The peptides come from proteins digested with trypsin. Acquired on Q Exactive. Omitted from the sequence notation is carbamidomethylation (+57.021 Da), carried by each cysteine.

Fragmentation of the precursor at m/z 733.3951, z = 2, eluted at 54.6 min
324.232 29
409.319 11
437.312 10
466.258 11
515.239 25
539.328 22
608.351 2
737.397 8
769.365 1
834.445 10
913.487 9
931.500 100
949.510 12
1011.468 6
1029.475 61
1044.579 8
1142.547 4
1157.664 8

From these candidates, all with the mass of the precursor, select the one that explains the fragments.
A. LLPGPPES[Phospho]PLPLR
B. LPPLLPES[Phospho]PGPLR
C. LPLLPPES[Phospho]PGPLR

(C)
The matched b and y ions number 2 for A, 1 for B and 6 for C.

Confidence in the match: 99%
Peaks accounted for:
y9-H3PO4: 931.50
y9: 1029.48
b3: 324.23
y9^2+: 515.24
y5: 539.33
y9-H3PO4^2+: 466.26
a4: 409.32
y8-H3PO4: 834.45
b4: 437.31
y11-H3PO4: 1157.66
y10-H3PO4: 1044.58
y7-H3PO4: 737.40
y9-H2O: 1011.47
y10: 1142.55
y6-H3PO4: 608.35